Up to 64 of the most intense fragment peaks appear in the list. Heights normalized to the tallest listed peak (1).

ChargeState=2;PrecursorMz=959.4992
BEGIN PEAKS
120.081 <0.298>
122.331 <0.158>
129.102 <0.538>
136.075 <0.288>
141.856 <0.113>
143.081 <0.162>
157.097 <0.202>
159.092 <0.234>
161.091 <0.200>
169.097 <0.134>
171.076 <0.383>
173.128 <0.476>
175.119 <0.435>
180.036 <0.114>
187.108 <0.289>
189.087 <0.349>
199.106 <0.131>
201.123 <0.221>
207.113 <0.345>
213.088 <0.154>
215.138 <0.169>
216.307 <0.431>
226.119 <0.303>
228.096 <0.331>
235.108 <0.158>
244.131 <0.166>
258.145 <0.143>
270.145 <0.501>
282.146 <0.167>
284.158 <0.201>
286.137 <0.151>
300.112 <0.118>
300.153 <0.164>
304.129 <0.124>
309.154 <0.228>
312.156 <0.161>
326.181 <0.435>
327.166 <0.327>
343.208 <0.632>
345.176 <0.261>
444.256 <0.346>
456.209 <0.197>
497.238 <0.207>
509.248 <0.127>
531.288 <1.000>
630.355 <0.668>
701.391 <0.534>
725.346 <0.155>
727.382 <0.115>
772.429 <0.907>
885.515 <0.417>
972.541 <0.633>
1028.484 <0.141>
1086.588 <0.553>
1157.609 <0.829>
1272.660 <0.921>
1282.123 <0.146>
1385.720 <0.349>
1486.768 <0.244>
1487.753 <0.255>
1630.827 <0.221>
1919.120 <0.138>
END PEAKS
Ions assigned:
175.12  y1
343.21  y3
444.26  y4
531.29  y5
630.36  y6
701.39  y7
772.43  y8
885.52  y9
972.54  y10
1086.59  y11
1272.66  y13
1630.83  y17
189.09  b2
345.18  b4
326.18  y3-NH3
171.08  b2-H2O
270.15  b3-H2O
327.17  b4-H2O
161.09  a2
129.10  internal VG-CO
143.08  internal AA
157.10  internal VG
169.10  internal PA
173.13  internal TV-CO
187.11  internal VS
199.11  internal TP
201.12  internal TV
215.14  internal TL
258.15  internal TVG
286.14  internal STP
300.15  internal LDA
What it could be:
* STVGSTLDANSIAAVSTPAR (99%)
Modifications: none; Molecular formula: C79H136N24O31; Monoisotopic mass: 1916.9803 Da; Share of listed intensity explained: 64%; Cleavages seen: 14 of 19; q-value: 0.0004; Precursor neutral mass: 1916.984 Da; Termini: one end was not made by the enzyme

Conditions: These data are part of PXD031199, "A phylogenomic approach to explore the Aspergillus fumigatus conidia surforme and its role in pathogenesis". Sample details: material: conidial surface peptides (trypsin shaving); medium: potato dextrose agar. Digestion of the proteins employed trypsin. These spectra were measured on Q Exactive HF.